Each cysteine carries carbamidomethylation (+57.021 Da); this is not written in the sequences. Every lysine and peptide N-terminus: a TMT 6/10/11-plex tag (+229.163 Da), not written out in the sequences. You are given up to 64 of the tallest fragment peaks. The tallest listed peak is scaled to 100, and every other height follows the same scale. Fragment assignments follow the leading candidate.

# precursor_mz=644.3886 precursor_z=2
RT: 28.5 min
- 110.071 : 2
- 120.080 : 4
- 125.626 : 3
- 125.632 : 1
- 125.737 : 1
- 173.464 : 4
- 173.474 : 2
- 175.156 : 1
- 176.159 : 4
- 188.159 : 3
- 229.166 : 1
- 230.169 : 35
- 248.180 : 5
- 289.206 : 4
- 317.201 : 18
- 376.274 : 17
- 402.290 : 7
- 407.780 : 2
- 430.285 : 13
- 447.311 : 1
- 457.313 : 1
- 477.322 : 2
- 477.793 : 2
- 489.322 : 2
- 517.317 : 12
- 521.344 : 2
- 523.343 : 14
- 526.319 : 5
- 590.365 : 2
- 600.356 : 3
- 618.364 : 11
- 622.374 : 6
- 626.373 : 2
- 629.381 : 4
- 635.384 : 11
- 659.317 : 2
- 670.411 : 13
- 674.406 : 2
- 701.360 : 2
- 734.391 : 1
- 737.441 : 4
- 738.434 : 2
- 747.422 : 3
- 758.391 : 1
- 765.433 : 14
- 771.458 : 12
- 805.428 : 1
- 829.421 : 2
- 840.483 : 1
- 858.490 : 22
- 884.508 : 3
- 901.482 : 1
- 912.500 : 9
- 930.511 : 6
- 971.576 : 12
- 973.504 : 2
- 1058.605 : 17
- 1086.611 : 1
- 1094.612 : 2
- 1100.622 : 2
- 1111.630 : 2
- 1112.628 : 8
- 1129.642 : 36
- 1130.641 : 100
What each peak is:
* 120.080 = F immonium
* 230.169 = tag ion
* 289.206 = a1
* 317.201 = b1
* 376.274 = y1
* 402.290 = a2
* 430.285 = b2
* 489.322 = a3
* 517.317 = b3
* 523.343 = y2
* 600.356 = b4-H2O
* 618.364 = b4
* 635.384 = precursor-H2O 2+
* 670.411 = y3
* 737.441 = a5
* 747.422 = b5-H2O
* 765.433 = b5
* 771.458 = y4
* 840.483 = y5-H2O
* 858.490 = y5
* 884.508 = a6
* 912.500 = b6
* 971.576 = y6
Best hit: SLSTFFK
Probability: 0.99
Close rivals: none close
PTMs: only the fixed ones
Monoisotopic mass: 1286.7640 Da
Precursor mass error: -1.1 ppm
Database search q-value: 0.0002
Protein match: Uncharacterized protein (CTHT_0070440, G0SHL3)
Location: 368-374
Neutral mass: 1286.763 Da

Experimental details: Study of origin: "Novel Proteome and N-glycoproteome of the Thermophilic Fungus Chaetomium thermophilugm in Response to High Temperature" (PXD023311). Origin (species): Thermochaetoides thermophila. The enzyme used for digestion was trypsin. The fragmentation method was HCD, and the measurements were made on Q Exactive Plus.